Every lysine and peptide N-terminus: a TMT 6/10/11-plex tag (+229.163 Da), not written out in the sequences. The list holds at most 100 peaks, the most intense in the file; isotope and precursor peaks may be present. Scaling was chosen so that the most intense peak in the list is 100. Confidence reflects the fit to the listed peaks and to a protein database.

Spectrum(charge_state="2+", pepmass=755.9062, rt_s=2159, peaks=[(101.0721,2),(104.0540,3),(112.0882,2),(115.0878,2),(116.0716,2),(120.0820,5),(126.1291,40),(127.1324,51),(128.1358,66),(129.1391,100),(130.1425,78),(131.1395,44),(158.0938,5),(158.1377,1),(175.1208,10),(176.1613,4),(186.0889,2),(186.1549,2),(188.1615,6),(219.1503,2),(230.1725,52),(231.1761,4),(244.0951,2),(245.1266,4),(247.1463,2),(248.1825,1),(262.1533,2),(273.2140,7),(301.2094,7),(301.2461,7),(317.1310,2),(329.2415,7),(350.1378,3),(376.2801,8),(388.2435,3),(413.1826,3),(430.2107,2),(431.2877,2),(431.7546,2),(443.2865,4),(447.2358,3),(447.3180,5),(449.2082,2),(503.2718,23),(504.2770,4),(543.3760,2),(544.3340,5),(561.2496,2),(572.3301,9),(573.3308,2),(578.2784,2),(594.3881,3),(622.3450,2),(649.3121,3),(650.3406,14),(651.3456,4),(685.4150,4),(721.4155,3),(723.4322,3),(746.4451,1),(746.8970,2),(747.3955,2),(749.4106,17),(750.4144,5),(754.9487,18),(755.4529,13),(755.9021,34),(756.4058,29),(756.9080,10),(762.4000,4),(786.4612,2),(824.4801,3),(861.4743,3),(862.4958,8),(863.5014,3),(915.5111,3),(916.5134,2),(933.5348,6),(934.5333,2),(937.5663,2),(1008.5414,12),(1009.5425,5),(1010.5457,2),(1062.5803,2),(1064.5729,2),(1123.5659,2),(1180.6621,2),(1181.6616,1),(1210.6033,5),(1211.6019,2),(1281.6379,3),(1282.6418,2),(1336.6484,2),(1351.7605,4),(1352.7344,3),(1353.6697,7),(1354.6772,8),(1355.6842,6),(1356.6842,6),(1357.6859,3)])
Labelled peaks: 175.1208 [y1], 262.1533 [y2], 447.2358 [y4], 578.2784 [y5], 649.3121 [y6], 762.4000 [y7], 861.4743 [y8], 1008.5414 [y9], 1123.5659 [y10], 1210.6033 [y11], 301.2094 [b1], 388.2435 [b2], 503.2718 [b3], 650.3406 [b4], 749.4106 [b5], 862.4958 [b6], 933.5348 [b7], 1064.5729 [b8], 158.0938 [y1-NH3], 245.1266 [y2-NH3], 430.2107 [y4-NH3], 561.2496 [y5-NH3], 273.2140 [a1], 622.3450 [a4], 721.4155 [a5], 746.8970 [precursor-H2O²⁺], 755.9021 [precursor²⁺], 186.0889 [GQ internal], 219.1503 [FV-CO internal], 247.1463 [FV internal], 317.1310 [MGQ internal], 350.1378 [SDF internal], 449.2082 [SDFV internal], 101.0721 [imm(Q)], 104.0540 [imm(M)], 112.0882 [imm(R-NH3)], 120.0820 [imm(F)], 230.1725 [cleaved tag], 126.1291 [tag reporter], 127.1324 [tag reporter], 128.1358 [tag reporter], 129.1391 [tag reporter], 130.1425 [tag reporter], 131.1395 [tag reporter], 231.1761 [cleaved tag M+1], 504.2770 [b3 M+1], 651.3456 [b4 M+1], 747.3955 [precursor-H2O²⁺ M+1], 750.4144 [b5 M+1], 756.4058 [precursor²⁺ M+1], 756.9080 [precursor²⁺ M+2], 863.5014 [b6 M+1], 934.5333 [b7 M+1], 1009.5425 [y9 M+1], 1010.5457 [y9 M+2], 1211.6019 [y11 M+1]
Match: ASDFVLAMGQSR
Estimated probability: 0.99
Intensity explained: 80%
Backbone bonds with an ion: 10 of 11
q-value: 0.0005
Neutral mass: 1509.798 Da
Stretches of unproven order: G9-Q10

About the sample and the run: The digestion used trypsin. Fragmentation mode: HCD.